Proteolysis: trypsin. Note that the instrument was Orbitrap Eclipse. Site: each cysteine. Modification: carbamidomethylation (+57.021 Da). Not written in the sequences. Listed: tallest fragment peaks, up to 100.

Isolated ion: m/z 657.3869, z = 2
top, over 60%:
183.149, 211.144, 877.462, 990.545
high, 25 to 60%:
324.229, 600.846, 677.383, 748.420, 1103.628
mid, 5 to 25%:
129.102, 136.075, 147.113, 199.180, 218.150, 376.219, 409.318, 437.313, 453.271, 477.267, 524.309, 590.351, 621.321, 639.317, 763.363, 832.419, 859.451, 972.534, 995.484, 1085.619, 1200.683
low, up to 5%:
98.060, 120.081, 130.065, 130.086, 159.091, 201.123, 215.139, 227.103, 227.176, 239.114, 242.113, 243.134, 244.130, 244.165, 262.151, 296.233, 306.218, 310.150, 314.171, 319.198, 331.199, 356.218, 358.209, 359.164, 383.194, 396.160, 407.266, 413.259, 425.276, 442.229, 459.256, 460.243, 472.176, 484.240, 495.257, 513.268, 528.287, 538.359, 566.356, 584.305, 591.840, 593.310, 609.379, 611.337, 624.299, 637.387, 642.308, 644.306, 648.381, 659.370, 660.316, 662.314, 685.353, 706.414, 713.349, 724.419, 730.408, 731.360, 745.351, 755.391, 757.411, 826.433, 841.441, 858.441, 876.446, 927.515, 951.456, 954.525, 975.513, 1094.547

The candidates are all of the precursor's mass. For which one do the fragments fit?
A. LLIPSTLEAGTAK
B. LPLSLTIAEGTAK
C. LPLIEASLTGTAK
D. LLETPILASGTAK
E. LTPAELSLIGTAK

Answer: C (LPLIEASLTGTAK).

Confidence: 99%
Fragment annotation: y1-H2O 129.102, y1-NH3 130.086, y1 147.113, a2 183.149, int LI-CO 199.180, y2-NH3 201.123, b2 211.144, int LT 215.139, y2 218.150, int LI 227.176, int IE 243.134, a3 296.233, b3-H2O 306.218, int IEA 314.171, y3 319.198, b3 324.229, int LIE 356.218, y4-H2O 358.209, y4 376.219, a4 409.318, b4 437.313, int PLIE 453.271, y5-H2O 459.256, y5-NH3 460.243, y5 477.267, int PLIEA 524.309, a5 538.359, b5 566.356, y6 590.351, y12-H2O++ 591.840, y12++ 600.846, int PLIEAS 611.337, b6 637.387, precursor-H2O++ 648.381, y7-H2O 659.370, y7 677.383, b7-H2O 706.414, b7 724.419, y8-H2O 730.408, y8 748.420, y9-H2O 859.451, y9 877.462, y10-H2O 972.534, y10 990.545, y11-H2O 1085.619, y11 1103.628, y12 1200.683